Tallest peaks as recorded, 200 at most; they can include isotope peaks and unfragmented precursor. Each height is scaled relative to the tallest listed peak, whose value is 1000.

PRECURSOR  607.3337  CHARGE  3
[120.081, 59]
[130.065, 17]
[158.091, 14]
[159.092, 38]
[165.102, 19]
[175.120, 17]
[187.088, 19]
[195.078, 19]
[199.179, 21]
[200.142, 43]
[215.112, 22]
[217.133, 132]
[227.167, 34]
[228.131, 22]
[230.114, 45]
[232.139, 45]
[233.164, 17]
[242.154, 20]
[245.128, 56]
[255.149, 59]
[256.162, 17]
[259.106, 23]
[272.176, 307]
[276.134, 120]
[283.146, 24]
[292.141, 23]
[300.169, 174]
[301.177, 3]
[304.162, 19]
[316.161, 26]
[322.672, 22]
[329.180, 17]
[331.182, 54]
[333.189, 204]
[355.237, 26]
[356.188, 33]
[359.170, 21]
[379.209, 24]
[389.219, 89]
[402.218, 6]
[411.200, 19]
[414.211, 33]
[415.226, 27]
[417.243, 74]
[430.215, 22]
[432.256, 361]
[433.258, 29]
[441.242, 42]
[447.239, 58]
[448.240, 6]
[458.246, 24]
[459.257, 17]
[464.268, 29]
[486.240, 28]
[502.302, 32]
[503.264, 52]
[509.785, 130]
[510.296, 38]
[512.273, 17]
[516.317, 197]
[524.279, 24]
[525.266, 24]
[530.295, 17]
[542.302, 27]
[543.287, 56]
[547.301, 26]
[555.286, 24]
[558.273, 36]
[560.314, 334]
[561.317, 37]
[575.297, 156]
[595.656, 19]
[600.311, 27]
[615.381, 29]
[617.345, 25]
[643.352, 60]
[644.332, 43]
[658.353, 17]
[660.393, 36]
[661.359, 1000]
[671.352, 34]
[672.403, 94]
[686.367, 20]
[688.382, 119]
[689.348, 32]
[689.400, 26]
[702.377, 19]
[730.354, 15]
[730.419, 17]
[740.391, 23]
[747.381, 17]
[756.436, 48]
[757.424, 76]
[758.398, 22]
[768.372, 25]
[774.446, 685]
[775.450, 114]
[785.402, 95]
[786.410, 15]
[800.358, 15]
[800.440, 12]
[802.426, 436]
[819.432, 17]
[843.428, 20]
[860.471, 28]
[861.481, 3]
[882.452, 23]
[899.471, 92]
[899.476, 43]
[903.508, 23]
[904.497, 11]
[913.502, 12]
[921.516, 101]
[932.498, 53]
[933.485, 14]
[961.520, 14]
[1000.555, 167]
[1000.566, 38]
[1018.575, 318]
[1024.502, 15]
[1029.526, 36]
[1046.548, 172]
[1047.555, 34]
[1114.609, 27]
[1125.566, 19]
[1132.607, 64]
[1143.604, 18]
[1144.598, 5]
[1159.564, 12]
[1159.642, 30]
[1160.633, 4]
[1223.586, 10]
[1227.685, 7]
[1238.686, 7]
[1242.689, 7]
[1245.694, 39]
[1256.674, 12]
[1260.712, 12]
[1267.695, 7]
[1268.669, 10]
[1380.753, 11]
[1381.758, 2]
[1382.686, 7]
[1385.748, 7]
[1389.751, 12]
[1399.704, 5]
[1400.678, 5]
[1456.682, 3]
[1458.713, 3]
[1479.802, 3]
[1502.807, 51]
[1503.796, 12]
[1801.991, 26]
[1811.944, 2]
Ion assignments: 175.12 y1, 232.14 y2, 333.19 y3, 432.26 y4, 560.31 y5, 661.36 y6, 331.18 y6²⁺, 774.45 y7, 921.52 y8, 1018.58 y9, 509.79 y9²⁺, 1132.61 y10, 1245.69 y11, 300.17 b2, 447.24 b3, 575.30 b4, 688.38 b5, 802.43 b6, 899.48 b7, 1046.55 b8, 1159.64 b9, 158.09 y1-NH3, 215.11 y2-NH3, 316.16 y3-NH3, 415.23 y4-NH3, 542.30 y5-H2O, 543.29 y5-NH3, 643.35 y6-H2O, 644.33 y6-NH3, 322.67 y6-NH3²⁺, 756.44 y7-H2O, 757.42 y7-NH3, 379.21 y7-NH3²⁺, 903.51 y8-H2O, 904.50 y8-NH3, 1000.56 y9-H2O, 1114.61 y10-H2O, 1227.69 y11-H2O, 1502.81 y13-H2O, 558.27 b4-NH3, 671.35 b5-NH3, 785.40 b6-NH3, 882.45 b7-NH3, 1029.53 b8-NH3, 272.18 a2, 547.30 a4, 217.13 internal-PF-CO, 230.11 internal-TQ, 245.13 internal-PF, 276.13 internal-FQ, 329.18 internal-TQV, 359.17 internal-NPF, 389.22 internal-IFQ, 459.26 internal-PFLT, 502.30 internal-IFQI, 503.26 internal-FQIN, 120.08 immonium F, 159.09 immonium W, 433.26 y4 13C, 448.24 b3 13C, 561.32 y5 13C, 775.45 y7 13C, 786.41 b6-NH3 13C, 1047.56 b8 13C
Potential peptides:
1) WIFQINPFLTQVTGR (almost certain, 99%)
Mods: none | Molecular formula: C87H130N22O21 | Theoretical neutral mass: 1818.9781 Da | Mass error: +0.6 ppm | Bond coverage: 13 of 14 | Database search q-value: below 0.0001 | Protein: F-actin-capping protein subunit alpha (CAPZA3, A0A8D0M9B4) | Residues: 173-187 | Residues the ladder does not order: W1-I2

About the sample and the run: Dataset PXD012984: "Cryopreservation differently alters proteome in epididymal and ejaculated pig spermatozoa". The specimen is from Sus scrofa domesticus. Conditions of this sample: material: spermatozoa. Peptides were generated by digestion with trypsin. Instrument of acquisition: TripleTOF 5600.